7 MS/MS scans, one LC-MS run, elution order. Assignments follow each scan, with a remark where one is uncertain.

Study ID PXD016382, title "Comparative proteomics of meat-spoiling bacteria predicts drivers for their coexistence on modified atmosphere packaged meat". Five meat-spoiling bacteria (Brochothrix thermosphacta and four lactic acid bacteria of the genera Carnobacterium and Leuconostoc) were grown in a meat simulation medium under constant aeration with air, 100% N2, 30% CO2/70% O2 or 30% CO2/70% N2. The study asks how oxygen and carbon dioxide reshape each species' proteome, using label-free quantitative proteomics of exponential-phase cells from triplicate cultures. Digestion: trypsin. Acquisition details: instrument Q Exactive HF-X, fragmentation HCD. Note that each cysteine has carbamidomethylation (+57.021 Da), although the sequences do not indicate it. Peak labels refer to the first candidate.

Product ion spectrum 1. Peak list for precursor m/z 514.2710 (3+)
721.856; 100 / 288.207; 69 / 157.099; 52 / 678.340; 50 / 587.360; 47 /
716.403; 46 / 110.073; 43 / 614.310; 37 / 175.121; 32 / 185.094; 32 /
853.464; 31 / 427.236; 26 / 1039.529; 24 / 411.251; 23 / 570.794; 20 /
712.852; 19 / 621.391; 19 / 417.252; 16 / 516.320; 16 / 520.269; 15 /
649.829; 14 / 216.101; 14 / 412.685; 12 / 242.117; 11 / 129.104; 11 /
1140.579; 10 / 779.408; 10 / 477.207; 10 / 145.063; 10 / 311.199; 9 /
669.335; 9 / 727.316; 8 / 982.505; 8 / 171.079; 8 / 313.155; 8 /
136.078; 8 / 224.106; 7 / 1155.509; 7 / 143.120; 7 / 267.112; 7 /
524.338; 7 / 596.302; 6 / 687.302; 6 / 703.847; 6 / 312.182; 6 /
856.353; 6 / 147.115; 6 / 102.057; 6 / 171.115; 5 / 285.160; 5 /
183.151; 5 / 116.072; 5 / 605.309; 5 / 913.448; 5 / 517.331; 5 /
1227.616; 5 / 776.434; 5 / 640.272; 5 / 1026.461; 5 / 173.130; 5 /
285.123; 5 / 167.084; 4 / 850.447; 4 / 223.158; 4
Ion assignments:
Imm-H	110.073
Imm-Y	136.078
y1	175.121
y5++	311.199
y2	312.182
y3	411.251
y4	524.338
y5	621.391
ID: NPGIM[+15.9949]YNNPIVHR (confidence 0.85)
Modifications: oxidation on M5; From protein: UDP-N-acetylmuramoylalanine--D-glutamate ligase (murD, A0AAW8REG1); Measured neutral mass: 1539.791 Da

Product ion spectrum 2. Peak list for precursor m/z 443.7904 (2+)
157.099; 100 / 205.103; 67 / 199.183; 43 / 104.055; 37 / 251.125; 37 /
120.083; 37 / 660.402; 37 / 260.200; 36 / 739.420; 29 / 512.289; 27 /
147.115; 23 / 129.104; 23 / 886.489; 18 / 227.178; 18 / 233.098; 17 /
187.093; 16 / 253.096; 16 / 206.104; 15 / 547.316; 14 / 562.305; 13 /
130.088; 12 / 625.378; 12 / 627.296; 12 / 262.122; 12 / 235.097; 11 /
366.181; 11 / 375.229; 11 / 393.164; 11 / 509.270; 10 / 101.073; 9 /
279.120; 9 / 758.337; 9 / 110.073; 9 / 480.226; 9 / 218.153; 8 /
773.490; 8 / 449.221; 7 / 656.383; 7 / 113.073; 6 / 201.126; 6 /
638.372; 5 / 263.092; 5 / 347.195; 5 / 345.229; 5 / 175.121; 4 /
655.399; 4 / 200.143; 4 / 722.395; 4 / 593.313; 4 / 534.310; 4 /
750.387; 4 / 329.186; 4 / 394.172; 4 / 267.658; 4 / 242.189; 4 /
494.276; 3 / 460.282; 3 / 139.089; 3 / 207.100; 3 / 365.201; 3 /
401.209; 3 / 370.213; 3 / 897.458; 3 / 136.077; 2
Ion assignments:
y1-H2O	129.104
y1-NH3	130.088
y1	147.115
a2	199.183
y2-H2O	200.143
y2-NH3	201.126
y2	218.153
b2	227.178
y3-H2O	329.186
y3	347.195
internal-SIEA	401.209
y4	460.282
y5	547.316
y6	660.402
y7	773.490
ID: LLLSIEAK (confidence 0.99)
Modifications: none; Measured neutral mass: 885.566 Da

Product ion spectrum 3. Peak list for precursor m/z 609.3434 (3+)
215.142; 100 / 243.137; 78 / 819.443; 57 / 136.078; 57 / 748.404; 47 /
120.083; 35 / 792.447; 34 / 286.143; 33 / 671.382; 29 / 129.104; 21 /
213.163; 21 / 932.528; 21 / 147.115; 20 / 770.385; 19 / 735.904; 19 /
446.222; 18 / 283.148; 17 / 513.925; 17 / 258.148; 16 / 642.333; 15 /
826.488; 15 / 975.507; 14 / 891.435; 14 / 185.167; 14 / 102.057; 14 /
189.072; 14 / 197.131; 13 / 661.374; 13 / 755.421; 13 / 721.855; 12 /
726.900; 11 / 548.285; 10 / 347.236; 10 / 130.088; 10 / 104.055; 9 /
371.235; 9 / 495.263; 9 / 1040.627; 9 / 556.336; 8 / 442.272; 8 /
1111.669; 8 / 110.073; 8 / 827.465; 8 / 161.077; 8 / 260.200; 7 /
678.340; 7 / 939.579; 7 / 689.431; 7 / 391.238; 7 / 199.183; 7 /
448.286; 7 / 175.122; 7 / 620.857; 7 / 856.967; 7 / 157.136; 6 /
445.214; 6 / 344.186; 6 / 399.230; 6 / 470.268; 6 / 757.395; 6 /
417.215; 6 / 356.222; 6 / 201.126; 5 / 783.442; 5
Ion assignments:
Imm-E	102.057
Imm-H	110.073
y1-H2O	129.104
y1-NH3	130.088
y1	147.115
a2	215.142
b2	243.137
y2	260.200
internal-LET	344.186
y3	347.236
b3	356.222
y4	448.286
y10++	556.336
y11++	620.857
y12++	671.382
y6	689.431
y13-H2O++	726.900
y13++	735.904
y14-H2O++	783.442
y14++	792.447
y7	826.488
y15++	856.967
y8	939.579
y9	1040.627
y10	1111.669
ID: LELETEATLHQITSLK (confidence 0.99)
Modifications: none; From protein: Replication initiation control protein YabA (yabA, A0A2R8A3D8); Measured neutral mass: 1825.008 Da
Likely interfering peptide: EIGYLFGQYK, 2+, precursor 609.32. Ions: y4 495.263, y5 642.333, y6 755.421, y8 975.507

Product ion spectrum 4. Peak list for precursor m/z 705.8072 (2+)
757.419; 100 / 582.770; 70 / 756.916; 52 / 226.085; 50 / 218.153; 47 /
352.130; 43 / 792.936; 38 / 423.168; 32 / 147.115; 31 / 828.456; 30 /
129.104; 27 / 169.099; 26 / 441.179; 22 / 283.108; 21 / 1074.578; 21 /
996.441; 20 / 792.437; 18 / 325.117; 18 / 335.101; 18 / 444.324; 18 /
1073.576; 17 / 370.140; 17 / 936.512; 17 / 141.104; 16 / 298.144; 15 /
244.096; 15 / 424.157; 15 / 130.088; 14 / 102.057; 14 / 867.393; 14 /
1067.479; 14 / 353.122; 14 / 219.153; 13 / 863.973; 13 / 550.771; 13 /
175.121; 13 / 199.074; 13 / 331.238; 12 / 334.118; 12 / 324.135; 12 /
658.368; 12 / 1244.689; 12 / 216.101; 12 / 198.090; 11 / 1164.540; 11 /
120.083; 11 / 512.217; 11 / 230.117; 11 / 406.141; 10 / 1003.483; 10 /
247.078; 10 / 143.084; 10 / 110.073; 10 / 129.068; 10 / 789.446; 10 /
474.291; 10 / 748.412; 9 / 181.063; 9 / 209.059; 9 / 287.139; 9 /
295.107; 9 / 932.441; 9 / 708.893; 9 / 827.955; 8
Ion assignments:
Imm-E	102.057
y1	175.121
b2	247.078
y3	474.291
y9-CH4SO++	550.771
y9++	582.770
y6	867.393
y7-CH4SO	932.441
y7	996.441
y8-CH4SO	1003.483
y8	1067.479
y9	1164.540
ID: MDPAEMM[+15.9949]DWIR (confidence 0.45) or MDPAEM[+15.9949]MDWIR (confidence 0.40)
The peaks do not settle the modification site.
Measured neutral mass: 1409.600 Da
Likely interfering peptide: ENGSAAAPTAGLHFTEDLLAK, 3+, precursor 705.04. Ions: y1 147.115, y2 218.153, b2 244.096, y3 331.238, y4 444.324, y7 789.446, y8 936.512, y9 1073.576

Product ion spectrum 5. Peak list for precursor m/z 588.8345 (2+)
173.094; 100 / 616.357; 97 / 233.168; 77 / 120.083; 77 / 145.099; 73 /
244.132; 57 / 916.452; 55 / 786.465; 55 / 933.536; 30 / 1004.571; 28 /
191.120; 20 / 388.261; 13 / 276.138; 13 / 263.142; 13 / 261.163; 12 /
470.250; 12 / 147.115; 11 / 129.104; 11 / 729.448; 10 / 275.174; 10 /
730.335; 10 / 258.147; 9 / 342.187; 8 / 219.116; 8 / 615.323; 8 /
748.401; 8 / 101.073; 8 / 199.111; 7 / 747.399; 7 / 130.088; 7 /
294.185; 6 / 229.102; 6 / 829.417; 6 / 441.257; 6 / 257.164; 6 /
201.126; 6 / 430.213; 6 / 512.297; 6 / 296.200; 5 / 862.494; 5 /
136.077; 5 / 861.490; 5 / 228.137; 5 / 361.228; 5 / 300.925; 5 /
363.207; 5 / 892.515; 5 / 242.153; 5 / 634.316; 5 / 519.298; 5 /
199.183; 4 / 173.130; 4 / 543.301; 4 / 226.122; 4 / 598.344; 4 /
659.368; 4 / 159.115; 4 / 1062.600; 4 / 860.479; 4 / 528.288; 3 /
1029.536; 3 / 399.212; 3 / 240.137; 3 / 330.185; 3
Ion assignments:
Imm-Q	101.073
Imm-F	120.083
y1-H2O	129.104
y1-NH3	130.088
a2	145.099
y1	147.115
b2	173.094
internal-AF-CO	191.120
internal-AF	219.116
b3-H2O	226.122
internal-PM	229.102
internal-LQ	242.153
b3	244.132
y2-H2O	257.164
y2-NH3	258.147
y2	275.174
internal-AFG	276.138
internal-LPM	342.187
y3	388.261
internal-GLPM	399.212
b5-H2O	430.213
internal-PMLQ	470.250
y4	519.298
b6-H2O	543.301
y5	616.357
y6	729.448
y7	786.465
y8	933.536
y9	1004.571
ID: TAAFGLPMLQK (confidence 0.99)
Modifications: none; Measured neutral mass: 1175.654 Da
Likely interfering peptide: FISVDSSFFK, 2+, precursor 588.81. Ions: b2 261.163, y2 294.185, y3 441.257, y4 528.288, y5 615.323, y7 829.417, y8 916.452, y9 1029.536

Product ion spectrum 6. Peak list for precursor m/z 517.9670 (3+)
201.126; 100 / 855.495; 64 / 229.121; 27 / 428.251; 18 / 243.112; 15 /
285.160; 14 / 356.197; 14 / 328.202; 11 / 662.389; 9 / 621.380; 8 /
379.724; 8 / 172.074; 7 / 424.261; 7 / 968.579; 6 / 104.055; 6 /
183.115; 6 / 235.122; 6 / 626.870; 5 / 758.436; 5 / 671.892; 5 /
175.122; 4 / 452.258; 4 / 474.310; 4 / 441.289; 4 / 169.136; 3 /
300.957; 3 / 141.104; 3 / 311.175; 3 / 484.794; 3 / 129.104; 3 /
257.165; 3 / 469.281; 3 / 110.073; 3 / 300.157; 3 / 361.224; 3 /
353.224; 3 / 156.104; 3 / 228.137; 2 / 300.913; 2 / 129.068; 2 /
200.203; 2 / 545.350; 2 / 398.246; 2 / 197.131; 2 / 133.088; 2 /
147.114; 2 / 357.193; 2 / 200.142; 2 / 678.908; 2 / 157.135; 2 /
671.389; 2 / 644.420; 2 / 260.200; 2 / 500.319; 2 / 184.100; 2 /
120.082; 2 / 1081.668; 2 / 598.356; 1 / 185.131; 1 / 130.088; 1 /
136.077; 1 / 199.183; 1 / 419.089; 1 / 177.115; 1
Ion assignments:
Imm-H	110.073
Imm-F	120.082
internal-AG	129.068
internal-LA-CO	157.135
internal-GN	172.074
y1	175.122
internal-LA	185.131
internal-NL-CO	200.142
a2	201.126
internal-NL	228.137
b2	229.121
internal-PH	235.122
internal-AGN	243.112
y2-NH3	257.165
internal-GNL	285.160
b3	300.157
internal-LAGN	356.197
y3	361.224
y6++	379.724
internal-GNLL	398.246
y7++	428.251
y4	474.310
y8++	484.794
y10++	598.356
y5	621.380
y11++	626.870
y12++	662.389
y6	758.436
y7	855.495
y8	968.579
y9	1081.668
ID: DLAGNLLPHFISVR (confidence 0.99)
Modifications: none; From protein: Glycine--tRNA ligase beta subunit (glyS, A0AAW8RCC2); Measured neutral mass: 1550.879 Da

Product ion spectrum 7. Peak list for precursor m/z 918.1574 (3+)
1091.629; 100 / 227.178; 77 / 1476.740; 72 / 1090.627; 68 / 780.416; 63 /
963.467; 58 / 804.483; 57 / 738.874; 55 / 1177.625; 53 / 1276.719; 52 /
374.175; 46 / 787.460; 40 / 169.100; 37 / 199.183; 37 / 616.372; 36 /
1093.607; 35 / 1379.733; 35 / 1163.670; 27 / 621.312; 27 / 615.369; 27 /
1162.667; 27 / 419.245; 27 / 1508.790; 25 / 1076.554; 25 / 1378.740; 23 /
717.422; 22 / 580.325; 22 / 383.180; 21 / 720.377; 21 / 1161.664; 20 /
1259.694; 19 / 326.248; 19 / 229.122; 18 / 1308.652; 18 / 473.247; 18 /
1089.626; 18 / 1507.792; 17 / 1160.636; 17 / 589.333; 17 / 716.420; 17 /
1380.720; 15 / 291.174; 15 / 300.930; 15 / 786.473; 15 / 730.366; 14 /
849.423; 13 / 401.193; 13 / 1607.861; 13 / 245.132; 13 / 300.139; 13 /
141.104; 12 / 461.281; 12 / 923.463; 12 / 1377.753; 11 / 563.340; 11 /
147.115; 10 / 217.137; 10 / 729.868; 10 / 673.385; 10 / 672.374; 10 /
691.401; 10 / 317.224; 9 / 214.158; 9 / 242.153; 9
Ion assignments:
y1	147.115
a2	214.158
b2	242.153
internal-PAM	300.139
y3	317.224
internal-PFE	374.175
internal-PAMT	401.193
y5	461.281
internal-PFEV	473.247
b5	563.340
b11-H2O++	580.325
b11++	589.333
b6-H2O	616.372
y6	621.312
b7-H2O	673.385
b7	691.401
y7	720.377
y14-H2O++	729.868
y14-NH3++	730.366
y14++	738.874
b8-H2O	786.473
b8-NH3	787.460
b8	804.483
y8	849.423
y9	963.467
y10	1076.554
b11-NH3	1160.636
y11	1177.625
b12-NH3	1259.694
b12	1276.719
y12	1308.652
y14	1476.740
ID: QIAIHAGIPFEVPAMTINEVCGSGLK (confidence 0.99)
Modifications: only the fixed ones; Measured neutral mass: 2751.450 Da